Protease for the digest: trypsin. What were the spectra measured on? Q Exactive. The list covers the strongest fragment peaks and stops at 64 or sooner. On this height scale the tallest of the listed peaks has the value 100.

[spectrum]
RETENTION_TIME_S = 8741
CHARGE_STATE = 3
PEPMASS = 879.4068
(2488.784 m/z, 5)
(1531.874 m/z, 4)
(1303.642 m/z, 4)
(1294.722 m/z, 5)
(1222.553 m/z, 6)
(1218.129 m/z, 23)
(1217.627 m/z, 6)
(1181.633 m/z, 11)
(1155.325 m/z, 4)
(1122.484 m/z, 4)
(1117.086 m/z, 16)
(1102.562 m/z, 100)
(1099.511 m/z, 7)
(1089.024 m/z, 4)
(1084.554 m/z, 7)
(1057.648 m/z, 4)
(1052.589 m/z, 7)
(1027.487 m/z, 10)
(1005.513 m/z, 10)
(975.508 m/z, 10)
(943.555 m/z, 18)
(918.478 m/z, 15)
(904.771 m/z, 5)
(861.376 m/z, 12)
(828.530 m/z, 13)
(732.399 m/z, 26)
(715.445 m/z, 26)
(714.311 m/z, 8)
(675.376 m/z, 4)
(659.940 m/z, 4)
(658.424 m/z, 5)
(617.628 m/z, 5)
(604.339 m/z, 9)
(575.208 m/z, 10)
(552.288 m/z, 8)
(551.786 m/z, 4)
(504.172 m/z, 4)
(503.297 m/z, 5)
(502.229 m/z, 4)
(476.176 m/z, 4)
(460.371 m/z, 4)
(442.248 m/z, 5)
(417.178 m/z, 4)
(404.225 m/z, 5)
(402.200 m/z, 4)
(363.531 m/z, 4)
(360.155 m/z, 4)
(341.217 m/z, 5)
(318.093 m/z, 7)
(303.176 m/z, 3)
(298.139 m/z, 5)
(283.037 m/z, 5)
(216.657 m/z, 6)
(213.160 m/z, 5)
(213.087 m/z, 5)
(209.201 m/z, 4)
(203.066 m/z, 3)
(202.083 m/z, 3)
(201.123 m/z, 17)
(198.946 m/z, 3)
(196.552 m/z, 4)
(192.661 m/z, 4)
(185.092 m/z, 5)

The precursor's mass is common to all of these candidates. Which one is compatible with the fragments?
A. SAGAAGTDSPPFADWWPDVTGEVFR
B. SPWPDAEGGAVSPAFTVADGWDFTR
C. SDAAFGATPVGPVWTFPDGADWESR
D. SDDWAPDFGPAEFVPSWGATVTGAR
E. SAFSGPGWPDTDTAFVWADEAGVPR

Answer: D (SDDWAPDFGPAEFVPSWGATVTGAR).

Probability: 99%
Peak assignments: y3 at 303.176 | y4 at 404.225 | y5 at 503.297 | y6 at 604.339 | y7 at 675.376 | y8 at 732.399 | y9 at 918.478 | y10 at 1005.513 | y11 at 1102.562 | y11++ at 551.786 | b2 at 203.066 | b3 at 318.093 | b4 at 504.172 | b5 at 575.208 | y11-H2O at 1084.554 | a4 at 476.176 | int(PAE) at 298.139 | int(PDF) at 360.155 | int(PDFG) at 417.178